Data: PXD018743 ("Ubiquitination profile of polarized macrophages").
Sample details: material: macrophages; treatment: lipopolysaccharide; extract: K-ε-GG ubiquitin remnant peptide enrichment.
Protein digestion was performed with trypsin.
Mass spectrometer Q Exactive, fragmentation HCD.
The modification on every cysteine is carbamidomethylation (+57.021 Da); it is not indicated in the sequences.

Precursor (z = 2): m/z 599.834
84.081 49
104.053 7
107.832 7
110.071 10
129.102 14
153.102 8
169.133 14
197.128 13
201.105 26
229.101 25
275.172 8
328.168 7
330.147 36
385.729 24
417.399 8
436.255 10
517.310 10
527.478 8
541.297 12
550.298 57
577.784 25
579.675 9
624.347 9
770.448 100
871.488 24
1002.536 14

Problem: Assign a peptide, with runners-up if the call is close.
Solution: VPMTPGVK(gg)QK
Probability correct: 99%
Other contenders: none found

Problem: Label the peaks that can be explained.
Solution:
275.172,y2
517.310,y3
770.448,y6
385.729,y6^2
436.255,y7^2
1002.536,y8
550.298,y9^2
197.128,b2
328.168,b3
129.102,y1-H2O
541.297,y9-H2O^2
169.133,a2
201.105,internal-PM-CO
229.101,internal-PM
330.147,internal-PMT
624.347,internal-PGVK(gg)Q
84.081,imm. K-NH3
104.053,imm. M

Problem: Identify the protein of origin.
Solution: Sarcoplasmic/endoplasmic reticulum calcium ATPase 2 (Atp2a2, O55143), residues 534 to 543.

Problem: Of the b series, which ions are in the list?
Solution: b2 and b3.

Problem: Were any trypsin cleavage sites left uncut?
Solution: No, none.